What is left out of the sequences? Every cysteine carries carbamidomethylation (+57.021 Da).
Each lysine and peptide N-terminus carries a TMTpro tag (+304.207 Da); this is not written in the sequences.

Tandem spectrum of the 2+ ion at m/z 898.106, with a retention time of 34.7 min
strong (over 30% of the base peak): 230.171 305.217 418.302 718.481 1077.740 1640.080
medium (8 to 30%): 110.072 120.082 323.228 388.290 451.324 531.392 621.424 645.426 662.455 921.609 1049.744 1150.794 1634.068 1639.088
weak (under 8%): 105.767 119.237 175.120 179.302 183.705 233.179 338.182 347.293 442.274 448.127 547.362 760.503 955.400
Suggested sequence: LLNKPGLK
Estimated probability: 0.50
Other candidates: ILNKPGLK - 0.50
These differ only by I and L, which have the same mass.
Neutral mass: 1794.197 Da
Annotation, taking the likeliest candidate: 305.217 whole tag, 418.302 b1, 451.324 y1, 531.392 b2, 621.424 y3, 645.426 b3, 718.481 y4, 1049.744 a4, 1077.740 b4, 1150.794 y5

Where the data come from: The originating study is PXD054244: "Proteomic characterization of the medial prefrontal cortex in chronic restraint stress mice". The analysed material came from Mus musculus. Sample conditions: material: medial prefrontal cortex. The digest was prepared with trypsin. What were the spectra measured on? Orbitrap Fusion Lumos.